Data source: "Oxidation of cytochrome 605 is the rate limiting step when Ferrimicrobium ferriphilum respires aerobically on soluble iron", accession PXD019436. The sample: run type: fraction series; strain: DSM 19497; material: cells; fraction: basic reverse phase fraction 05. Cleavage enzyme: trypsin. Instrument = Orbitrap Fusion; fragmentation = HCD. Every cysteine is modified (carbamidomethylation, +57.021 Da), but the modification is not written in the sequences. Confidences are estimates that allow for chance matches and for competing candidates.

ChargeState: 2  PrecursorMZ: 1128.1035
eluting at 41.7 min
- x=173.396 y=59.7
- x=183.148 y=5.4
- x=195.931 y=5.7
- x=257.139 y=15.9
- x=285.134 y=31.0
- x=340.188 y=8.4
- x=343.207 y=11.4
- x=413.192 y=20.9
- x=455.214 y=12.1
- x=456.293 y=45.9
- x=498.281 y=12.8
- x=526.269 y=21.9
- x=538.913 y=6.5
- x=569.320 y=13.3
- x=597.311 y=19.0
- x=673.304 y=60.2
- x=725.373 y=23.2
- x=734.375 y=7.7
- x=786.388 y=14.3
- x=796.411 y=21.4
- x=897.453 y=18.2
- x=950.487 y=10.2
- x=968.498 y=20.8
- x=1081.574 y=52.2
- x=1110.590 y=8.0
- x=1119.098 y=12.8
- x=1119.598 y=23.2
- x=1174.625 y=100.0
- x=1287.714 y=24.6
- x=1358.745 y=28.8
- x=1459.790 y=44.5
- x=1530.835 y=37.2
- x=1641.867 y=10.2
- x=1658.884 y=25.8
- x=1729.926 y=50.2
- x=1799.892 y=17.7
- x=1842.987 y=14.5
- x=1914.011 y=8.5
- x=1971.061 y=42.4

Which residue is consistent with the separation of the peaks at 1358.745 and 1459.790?
gap=101.045; residue=threonine (T); residue mass=101.048

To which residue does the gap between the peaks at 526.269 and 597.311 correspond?
Here the gap is 71.042, a match for alanine (A) with its residue mass of 71.037.

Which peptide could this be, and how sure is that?
* HFGAIAQATALPVMLYDIPAR | very high

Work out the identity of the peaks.
y3 343.207; y4 456.293; y6 734.375; y10 1174.625; y11 1287.714; y12 1358.745; y13 1459.790; y14 1530.835; y15 1658.884; y16 1729.926; y17 1842.987; y19 1971.061; b2 285.134; b4 413.192; b5 526.269; b6 597.311; b7 725.373; b8 796.411; b9 897.453; b10 968.498; b11 1081.574; b17 1799.892; y15-NH3 1641.867; b10-H2O 950.487; a2 257.139; a5 498.281; a6 569.320; parent-H2O++ 1119.098; parent-NH3++ 1119.598

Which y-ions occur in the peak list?
y3, y4, y6, y10, y11, y12, y13, y14, y15, y16, y17 and y19.